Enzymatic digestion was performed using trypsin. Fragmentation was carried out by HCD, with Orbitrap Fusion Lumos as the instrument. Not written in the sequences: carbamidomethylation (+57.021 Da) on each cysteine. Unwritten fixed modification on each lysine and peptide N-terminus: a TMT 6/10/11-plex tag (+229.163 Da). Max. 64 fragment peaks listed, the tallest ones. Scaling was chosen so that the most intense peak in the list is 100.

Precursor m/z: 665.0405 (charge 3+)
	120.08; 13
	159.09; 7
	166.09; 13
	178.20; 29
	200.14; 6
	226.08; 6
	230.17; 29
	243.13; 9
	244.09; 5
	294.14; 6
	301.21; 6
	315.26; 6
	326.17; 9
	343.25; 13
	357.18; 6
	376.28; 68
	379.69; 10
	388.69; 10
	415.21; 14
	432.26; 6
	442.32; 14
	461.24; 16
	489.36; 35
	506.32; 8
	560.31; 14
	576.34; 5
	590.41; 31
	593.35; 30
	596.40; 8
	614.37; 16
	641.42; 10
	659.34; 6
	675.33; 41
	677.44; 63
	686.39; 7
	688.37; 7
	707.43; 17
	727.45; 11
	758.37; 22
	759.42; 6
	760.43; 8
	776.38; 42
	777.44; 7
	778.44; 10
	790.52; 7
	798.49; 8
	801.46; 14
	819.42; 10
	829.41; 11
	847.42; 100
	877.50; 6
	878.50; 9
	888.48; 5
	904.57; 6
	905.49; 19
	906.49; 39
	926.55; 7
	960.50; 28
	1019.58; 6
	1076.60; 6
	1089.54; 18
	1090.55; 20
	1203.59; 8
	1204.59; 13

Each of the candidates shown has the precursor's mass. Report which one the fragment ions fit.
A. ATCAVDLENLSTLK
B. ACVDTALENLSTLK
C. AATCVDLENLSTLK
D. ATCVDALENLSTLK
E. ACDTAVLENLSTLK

Candidate B. The matched b and y ions number 11 for A, 15 for B, 11 for C, 12 for D and 12 for E.

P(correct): 99%
Peak identities: 376.28 y1; 489.36 y2; 590.41 y3; 677.44 y4; 790.52 y5; 904.57 y6; 301.21 b1; 461.24 b2; 560.31 b3; 675.33 b4; 776.38 b5; 847.42 b6; 960.50 b7; 1089.54 b8; 1203.59 b9; 758.37 b5-H2O; 829.41 b6-H2O; 819.42 a6; 226.08 internal-EN-H2O; 243.13 internal-LE; 244.09 internal-EN; 357.18 internal-LEN; 230.17 whole tag; 1090.55 b8 isotope